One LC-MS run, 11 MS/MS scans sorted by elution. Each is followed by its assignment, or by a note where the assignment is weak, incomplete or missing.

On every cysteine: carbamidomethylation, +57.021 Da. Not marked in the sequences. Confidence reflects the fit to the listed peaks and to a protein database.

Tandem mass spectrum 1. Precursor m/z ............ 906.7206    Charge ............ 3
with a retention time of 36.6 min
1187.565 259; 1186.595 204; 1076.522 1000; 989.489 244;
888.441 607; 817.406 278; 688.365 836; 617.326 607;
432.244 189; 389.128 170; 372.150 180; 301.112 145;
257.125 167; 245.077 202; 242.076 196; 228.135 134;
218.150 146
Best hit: GSDESDDAKT(ph)EAQVQSTAEAGQDVAK at M+1
Estimated probability: 60%
Alternatives: GSDES(ph)DDAKTEAQVQSTAEAGQDVAK at M+1 (confidence 15%); GS(ph)DESDDAKTEAQVQSTAEAGQDVAK at M+1 (confidence 10%)
Fragment assignments (best match): 218.150 -> y_2 | 228.135 -> int. QV | 242.076 -> b_3-18 | 245.077 -> int. DE | 257.125 -> int. AGQ | 301.112 -> int. GQD | 372.150 -> int. AGQD | 389.128 -> b_4 | 432.244 -> y_4 | 617.326 -> y_6 | 688.365 -> y_7 | 817.406 -> y_8 | 888.441 -> y_9 | 989.489 -> y_10 | 1076.522 -> y_11 | 1187.565 -> y_12-17

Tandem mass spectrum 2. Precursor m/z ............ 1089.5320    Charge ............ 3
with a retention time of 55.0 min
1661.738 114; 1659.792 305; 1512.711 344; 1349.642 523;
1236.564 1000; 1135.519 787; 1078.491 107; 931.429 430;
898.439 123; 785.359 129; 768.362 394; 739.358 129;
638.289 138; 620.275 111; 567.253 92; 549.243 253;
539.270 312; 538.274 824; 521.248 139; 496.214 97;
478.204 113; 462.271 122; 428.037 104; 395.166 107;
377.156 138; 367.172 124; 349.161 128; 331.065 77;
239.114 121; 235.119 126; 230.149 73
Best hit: EAGHTAAFIHTKENVFYLTGFYTEPHER at M+1
Estimated probability: 98%
Fragment assignments: 230.149 -> int. TK | 235.119 -> int. PH | 239.114 -> int. HT | 367.172 -> a_4 | 377.156 -> b_4-18 | 395.166 -> b_4 | 478.204 -> b_5-18 | 496.214 -> b_5 | 521.248 -> y_4-17 | 538.274 -> y_4 | 549.243 -> b_6-18 | 567.253 -> b_6 | 620.275 -> b_7-18 | 638.289 -> b_7 | 768.362 -> y_6 | 785.359 -> b_8 | 898.439 -> b_9 | 931.429 -> y_7 | 1078.491 -> y_8 | 1135.519 -> y_9 | 1236.564 -> y_10 | 1349.642 -> y_11 | 1512.711 -> y_12 | 1659.792 -> y_13

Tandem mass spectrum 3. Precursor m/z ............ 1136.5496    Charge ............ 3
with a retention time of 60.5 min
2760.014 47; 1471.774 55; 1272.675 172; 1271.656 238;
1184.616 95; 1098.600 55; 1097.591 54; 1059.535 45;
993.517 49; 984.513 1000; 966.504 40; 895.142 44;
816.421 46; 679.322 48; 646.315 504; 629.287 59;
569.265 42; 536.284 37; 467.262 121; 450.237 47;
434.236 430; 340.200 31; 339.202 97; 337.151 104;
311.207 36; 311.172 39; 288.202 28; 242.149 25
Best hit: SY(ph)QPQSQQQSVQPQLQSISSLPAGIPDGTTR at M+1
Estimated probability: 35%
Alternatives: S(ph)YQPQSQQQSVQPQLQSISSLPAGIPDGTTR at M+1 (confidence 20%); SYQPQS(ph)QQQSVQPQLQSISSLPAGIPDGTTR at M+1 (confidence 20%); SYQPQSQQQS(ph)VQPQLQSISSLPAGIPDGTTR at M+1 (confidence 15%)
Fragment assignments (best match): 242.149 -> int. QL | 339.202 -> int. PQL | 434.236 -> y_4 | 467.262 -> int. QPQL | 569.265 -> int. PQSQQ | 629.287 -> y_6-17 | 646.315 -> y_6 | 816.421 -> y_8 | 966.504 -> y_10-18 | 984.513 -> y_10 | 1097.591 -> y_11 | 1098.600 -> y_11 M+1 | 1184.616 -> y_12 | 1271.656 -> y_13 | 1471.774 -> y_15

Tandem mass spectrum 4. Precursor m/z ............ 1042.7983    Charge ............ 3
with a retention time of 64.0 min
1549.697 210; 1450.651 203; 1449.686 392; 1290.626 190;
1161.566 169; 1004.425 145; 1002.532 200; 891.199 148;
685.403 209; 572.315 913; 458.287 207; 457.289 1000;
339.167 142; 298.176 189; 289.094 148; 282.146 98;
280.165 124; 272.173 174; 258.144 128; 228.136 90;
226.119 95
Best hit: TTPVTWDMNCLEEVCGACSMVIN(deam)GKPR
Estimated probability: 90%
Fragment assignments: 272.173 -> y_2 | 280.165 -> int. TPV-18 | 282.146 -> b_3-18 | 298.176 -> int. TPV | 457.289 -> y_4 | 572.315 -> y_5 | 685.403 -> y_6 | 1002.532 -> y_9 | 1290.626 -> y_12 | 1450.651 -> y_13

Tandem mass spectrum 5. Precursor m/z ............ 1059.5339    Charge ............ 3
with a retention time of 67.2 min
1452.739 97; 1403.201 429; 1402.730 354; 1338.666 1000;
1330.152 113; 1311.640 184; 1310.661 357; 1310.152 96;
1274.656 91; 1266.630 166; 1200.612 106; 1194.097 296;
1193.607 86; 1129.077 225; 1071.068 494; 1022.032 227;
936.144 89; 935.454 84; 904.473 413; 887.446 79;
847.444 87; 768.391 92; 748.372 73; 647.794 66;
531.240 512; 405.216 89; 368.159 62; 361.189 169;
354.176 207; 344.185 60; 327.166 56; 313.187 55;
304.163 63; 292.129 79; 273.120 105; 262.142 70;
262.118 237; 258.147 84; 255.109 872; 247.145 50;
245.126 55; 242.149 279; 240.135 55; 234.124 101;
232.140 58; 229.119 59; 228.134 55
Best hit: NASVKGSFEDVSFYVRSGEIVGVSGLMGAGR at M+1
Estimated probability: 90%
Fragment assignments: 232.140 -> y_2 | 240.135 -> int. ASV-18 | 245.126 -> a_3 | 255.109 -> b_3-18 | 258.147 -> int. ASV | 273.120 -> b_3 | 292.129 -> int. GSF | 354.176 -> b_4-18 | 748.372 -> y_8 | 847.444 -> y_9 | 887.446 -> y_10-17 | 904.473 -> y_10 | 1071.068 -> y_21^2 | 1266.630 -> y_24^2 | 1310.152 -> y_25^2 | 1310.661 -> y_25^2 M+1 | 1330.152 -> y_26-17^2 | 1338.666 -> y_26^2 | 1402.730 -> y_27^2

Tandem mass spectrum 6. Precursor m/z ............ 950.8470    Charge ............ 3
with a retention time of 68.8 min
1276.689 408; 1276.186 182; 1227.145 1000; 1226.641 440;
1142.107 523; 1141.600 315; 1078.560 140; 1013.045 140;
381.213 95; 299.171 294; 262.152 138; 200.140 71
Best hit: GQIVGLGAEGYKLAVRYLLSQQGGESR at M+1
Estimated probability: 60%
Fragment assignments: 262.152 -> y_2 | 299.171 -> b_3 | 381.213 -> b_4-17 | 1013.045 -> y_18^2 | 1141.600 -> y_21^2 | 1142.107 -> y_21^2 M+1 | 1226.641 -> y_23^2 | 1227.145 -> y_23^2 M+1 | 1276.186 -> y_24^2 | 1276.689 -> y_24^2 M+1

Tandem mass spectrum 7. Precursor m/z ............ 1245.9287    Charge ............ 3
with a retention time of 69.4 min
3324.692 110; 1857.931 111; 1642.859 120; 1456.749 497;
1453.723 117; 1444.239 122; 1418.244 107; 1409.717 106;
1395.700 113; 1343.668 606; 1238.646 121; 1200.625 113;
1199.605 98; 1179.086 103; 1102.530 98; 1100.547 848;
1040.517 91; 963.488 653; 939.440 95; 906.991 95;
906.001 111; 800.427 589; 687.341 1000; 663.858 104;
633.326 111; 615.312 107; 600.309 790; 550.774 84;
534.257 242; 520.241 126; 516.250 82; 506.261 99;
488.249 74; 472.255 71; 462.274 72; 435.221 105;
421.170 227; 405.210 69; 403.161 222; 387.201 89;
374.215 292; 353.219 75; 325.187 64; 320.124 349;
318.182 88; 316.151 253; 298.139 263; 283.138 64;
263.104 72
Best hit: VTDFGIAT(ph)ALSSTTIT(ph)HTNSVLGSVHYLSPEQAR at M+2
Estimated probability: 10%
Alternatives: VTDFGIAT(ph)ALS(ph)STTITHTNSVLGSVHYLSPEQAR at M+2 (confidence 10%); VTDFGIAT(ph)ALSSTT(ph)ITHTNSVLGSVHYLSPEQAR at M+2 (confidence 10%); VTDFGIAT(ph)ALSST(ph)TITHTNSVLGSVHYLSPEQAR at M+2 (confidence 5%)
Fragment assignments (best match): 263.104 -> int. DF | 298.139 -> b_3-18 | 316.151 -> b_3 | 318.182 -> int. FGI | 320.124 -> int. DFG | 374.215 -> y_3 | 421.170 -> int. TDFG | 520.241 -> b_5 | 550.774 -> y_9^2 | 600.309 -> y_5 | 615.312 -> b_6-18 | 633.326 -> b_6 | 687.341 -> y_6 | 800.427 -> y_7 | 963.488 -> y_8 | 1100.547 -> y_9 | 1199.605 -> y_10 | 1343.668 -> y_12 | 1456.749 -> y_13 | 1642.859 -> y_15 | 1857.931 -> y_17

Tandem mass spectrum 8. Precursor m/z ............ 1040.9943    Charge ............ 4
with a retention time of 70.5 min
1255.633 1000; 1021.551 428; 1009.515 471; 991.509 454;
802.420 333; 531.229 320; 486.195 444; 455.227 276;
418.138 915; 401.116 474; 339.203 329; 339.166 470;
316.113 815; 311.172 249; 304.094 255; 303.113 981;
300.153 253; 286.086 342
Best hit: NGMDLADEVGDETTGDM(ox)LLAIHQNIEKHNWMLKAYLG at M+2
Estimated probability: 35%
Alternatives: NGMDLADEVGDETTGDM(ox)LLAIHQNIEKHN(deam)WMLKAYLG at M+1 (confidence 10%); NGMDLADEVGDETTGDMLLAIHQNIEKHNWM(ox)LKAYLG at M+2 (confidence 10%)
Fragment assignments (best match): 286.086 -> b_3-17 | 300.153 -> int. DLA | 303.113 -> b_3 | 304.094 -> int. GMD | 316.113 -> int. ADE | 401.116 -> b_4-17 | 418.138 -> b_4 | 531.229 -> b_5 | 991.509 -> y_16^2

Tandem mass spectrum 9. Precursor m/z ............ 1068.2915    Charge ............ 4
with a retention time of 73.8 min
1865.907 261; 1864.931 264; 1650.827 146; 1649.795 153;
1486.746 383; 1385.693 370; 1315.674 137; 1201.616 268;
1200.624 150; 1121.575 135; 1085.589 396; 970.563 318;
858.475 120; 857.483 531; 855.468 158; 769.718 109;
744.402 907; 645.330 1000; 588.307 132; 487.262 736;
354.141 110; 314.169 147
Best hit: LMAETDTTMYM(ox)FLLAAFNVLLSKYASQDDIIVGSPTAGR
Estimated probability: 30%
Alternatives: LMAETDTTM(ox)YMFLLAAFNVLLSKYASQDDIIVGSPTAGR (confidence 30%); LM(ox)AETDTTMYMFLLAAFNVLLSKYASQDDIIVGSPTAGR (confidence 25%)
Fragment assignments (best match): 588.307 -> y_6 | 645.330 -> y_7 | 744.402 -> y_8 | 857.483 -> y_9 | 970.563 -> y_10 | 1085.589 -> y_11 | 1200.624 -> y_12 | 1486.746 -> y_15 | 1649.795 -> y_16 | 1864.931 -> y_18

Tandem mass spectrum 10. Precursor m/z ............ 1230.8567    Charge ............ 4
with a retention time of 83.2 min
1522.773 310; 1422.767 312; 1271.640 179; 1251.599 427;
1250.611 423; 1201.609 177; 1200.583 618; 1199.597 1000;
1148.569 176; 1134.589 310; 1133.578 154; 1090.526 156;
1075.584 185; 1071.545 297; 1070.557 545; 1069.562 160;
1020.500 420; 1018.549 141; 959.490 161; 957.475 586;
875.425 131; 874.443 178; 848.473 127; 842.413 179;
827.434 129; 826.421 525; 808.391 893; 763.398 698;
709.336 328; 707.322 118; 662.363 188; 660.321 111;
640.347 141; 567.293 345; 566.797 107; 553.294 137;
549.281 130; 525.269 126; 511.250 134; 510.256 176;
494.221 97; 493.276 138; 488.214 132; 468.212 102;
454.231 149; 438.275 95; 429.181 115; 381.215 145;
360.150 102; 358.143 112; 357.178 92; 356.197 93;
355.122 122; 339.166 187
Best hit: HLIEFWMIEPEMAFVEFEENLQVQENYVSFIVQSVLKNCK at M+3
Estimated probability: 65%
Alternatives: HLIEFWMIEPEMAFVEFEEN(deam)LQVQENYVSFIVQSVLKNCK at M+2 (confidence 10%); HLIEFWMIEPEMAFVEFEENLQVQEN(deam)YVSFIVQSVLKNCK at M+2 (confidence 10%)
Fragment assignments (best match): 339.166 -> int. ENL-18 | 357.178 -> int. ENL | 358.143 -> int. PEM | 381.215 -> y_6^2 | 429.181 -> int. PEMA | 493.276 -> b_4 | 549.281 -> y_4 | 640.347 -> b_5 | 662.363 -> y_5 | 826.421 -> b_6 | 848.473 -> y_7 | 957.475 -> b_7 | 959.490 -> y_8-17 | 1069.562 -> y_18-17^2 | 1070.557 -> b_8 | 1075.584 -> y_9 | 1133.578 -> y_19-17^2 | 1199.597 -> b_9 | 1422.767 -> y_12 | 1522.773 -> y_25^2

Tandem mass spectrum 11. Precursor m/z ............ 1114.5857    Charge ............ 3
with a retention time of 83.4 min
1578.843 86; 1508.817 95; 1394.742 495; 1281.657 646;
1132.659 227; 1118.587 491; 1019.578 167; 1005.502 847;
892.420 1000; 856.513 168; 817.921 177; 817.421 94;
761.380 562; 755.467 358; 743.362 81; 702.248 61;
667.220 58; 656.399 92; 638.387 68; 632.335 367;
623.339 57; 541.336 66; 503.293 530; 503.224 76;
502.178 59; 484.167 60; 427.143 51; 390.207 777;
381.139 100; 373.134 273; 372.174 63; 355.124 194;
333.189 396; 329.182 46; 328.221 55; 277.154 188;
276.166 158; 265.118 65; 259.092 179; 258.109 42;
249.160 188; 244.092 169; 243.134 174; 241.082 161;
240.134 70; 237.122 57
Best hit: TILEKAVTYIEENEEAIIYLIMEELGGTR at M+1
Estimated probability: 50%
Alternatives: TILEKAVTYIEENEEAIIYLIMEEIGGTR at M+1 (confidence 50%)
Fragment assignments (best match): 237.122 -> int. TY-28 | 241.082 -> int. EE-18 | 243.134 -> int. LE | 244.092 -> int. EN | 249.160 -> int. YI-28 | 259.092 -> int. EE | 265.118 -> int. TY | 276.166 -> y_2 | 277.154 -> int. YI | 328.221 -> b_3 | 329.182 -> int. EKA | 333.189 -> y_3 | 355.124 -> int. EEN-18 | 372.174 -> int. IEE | 373.134 -> int. EEN | 390.207 -> y_4 | 502.178 -> int. EENE | 503.293 -> y_5 | 632.335 -> y_6 | 638.387 -> b_6-18 | 656.399 -> b_6 | 743.362 -> y_7-18 | 755.467 -> b_7 | 761.380 -> y_7 | 817.421 -> b_14^2 | 817.921 -> b_14^2 M+1 | 856.513 -> b_8 | 892.420 -> y_8 | 1005.502 -> y_9 | 1019.578 -> b_9 | 1118.587 -> y_10 | 1132.659 -> b_10 | 1281.657 -> y_11 | 1394.742 -> y_12 | 1578.843 -> y_14

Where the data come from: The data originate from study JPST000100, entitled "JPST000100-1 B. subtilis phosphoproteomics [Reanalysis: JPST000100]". The sample comes from Bacillus subtilis. Experimental condition: extract: phosphopeptide enrichment. Enzymatic digestion was performed using trypsin. The instrument used was TripleTOF 5600.